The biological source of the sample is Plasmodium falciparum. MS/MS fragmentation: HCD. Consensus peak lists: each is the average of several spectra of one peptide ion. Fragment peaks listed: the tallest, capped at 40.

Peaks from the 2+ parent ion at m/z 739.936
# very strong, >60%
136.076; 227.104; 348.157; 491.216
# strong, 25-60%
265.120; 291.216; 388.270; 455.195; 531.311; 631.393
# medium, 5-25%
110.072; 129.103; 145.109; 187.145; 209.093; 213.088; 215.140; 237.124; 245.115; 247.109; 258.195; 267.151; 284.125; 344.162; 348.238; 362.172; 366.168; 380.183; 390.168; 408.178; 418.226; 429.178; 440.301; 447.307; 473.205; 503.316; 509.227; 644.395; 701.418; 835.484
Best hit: (itraq4)-IC(cam)LIGFPSVGK(itraq4) (near certain, 99%)
Formula: C63[13C]6H115N15[15N]2O16S
Ions assigned:
145.109,whole tag
258.195,b1
291.216,y1
348.238,y2
418.226,b2
447.307,y3
503.316,a3
531.311,b3
631.393,y5
644.395,b4
701.418,b5
835.484,y7